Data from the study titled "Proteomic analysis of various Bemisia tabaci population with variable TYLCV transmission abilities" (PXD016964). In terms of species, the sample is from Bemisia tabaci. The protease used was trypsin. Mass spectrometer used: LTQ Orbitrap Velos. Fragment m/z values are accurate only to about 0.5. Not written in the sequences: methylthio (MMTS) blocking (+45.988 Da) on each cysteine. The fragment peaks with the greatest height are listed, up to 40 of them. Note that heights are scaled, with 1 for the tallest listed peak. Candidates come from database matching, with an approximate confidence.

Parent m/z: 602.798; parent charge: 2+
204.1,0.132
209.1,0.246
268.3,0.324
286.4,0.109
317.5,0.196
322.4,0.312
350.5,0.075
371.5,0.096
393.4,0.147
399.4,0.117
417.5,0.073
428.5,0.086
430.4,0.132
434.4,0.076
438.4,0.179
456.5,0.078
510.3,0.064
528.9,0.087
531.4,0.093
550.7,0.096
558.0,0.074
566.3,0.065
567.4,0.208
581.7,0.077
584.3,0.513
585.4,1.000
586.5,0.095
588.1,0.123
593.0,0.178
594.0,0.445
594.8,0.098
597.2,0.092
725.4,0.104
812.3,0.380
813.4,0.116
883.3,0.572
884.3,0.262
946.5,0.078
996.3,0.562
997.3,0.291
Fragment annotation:
434.4  y3+
597.2  y4+
725.4  y5+
812.3  y6+
883.3  y7+
996.3  y8+
567.4  y9++
209.1  b2+
322.4  b3+
393.4  b4+
594.0  precursor-H2O++
813.4  y6+ isotope
884.3  y7+ isotope
997.3  y8+ isotope
Match: AHLASQYMQR (prob. 0.99)
Formula: C51H81N17O15S
Explained intensity: 47%
Bonds covered: 7 of 9
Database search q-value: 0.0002
From protein: Polyadenylate-binding protein (BEMITA_LOCUS9316, A0A9P0F645)
Residues: 381-390
Species: Bemisia tabaci